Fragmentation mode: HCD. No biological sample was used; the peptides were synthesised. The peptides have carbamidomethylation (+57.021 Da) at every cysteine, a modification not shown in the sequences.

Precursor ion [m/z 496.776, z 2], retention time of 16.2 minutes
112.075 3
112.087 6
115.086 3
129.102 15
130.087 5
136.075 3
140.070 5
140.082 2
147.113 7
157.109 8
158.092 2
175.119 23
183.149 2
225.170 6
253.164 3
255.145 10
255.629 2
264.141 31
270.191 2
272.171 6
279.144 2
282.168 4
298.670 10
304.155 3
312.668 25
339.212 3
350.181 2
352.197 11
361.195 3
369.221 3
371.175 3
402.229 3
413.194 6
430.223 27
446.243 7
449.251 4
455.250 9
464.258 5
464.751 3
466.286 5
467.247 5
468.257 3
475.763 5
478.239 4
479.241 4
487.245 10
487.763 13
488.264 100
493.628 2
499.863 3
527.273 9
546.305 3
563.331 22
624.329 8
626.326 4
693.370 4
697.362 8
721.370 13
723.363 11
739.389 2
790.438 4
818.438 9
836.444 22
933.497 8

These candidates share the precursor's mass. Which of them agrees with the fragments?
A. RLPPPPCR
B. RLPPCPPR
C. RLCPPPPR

C fits best. Totals of matched b and y ions: 5 for A, 11 for B and 16 for C.

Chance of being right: 0.99
Peaks accounted for:
112.087: imm. R-NH3
157.109: y1-H2O
158.092: y1-NH3
175.119: y1
253.164: b2-NH3
255.145: y2-NH3
255.629: b4-NH3++
264.141: b4++
270.191: b2
272.171: y2
282.168: y5++
304.155: b5-NH3++
312.668: b5++
352.197: y3-NH3
361.195: b6++
369.221: y3
371.175: internal LCP
402.229: a3
413.194: b3-NH3
430.223: b3
449.251: y4-NH3
487.763: parent-H2O++
488.264: parent-NH3++
527.273: b4
546.305: y5-NH3
563.331: y5
624.329: b5
721.370: b6
723.363: y6
790.438: a7
818.438: b7
836.444: y7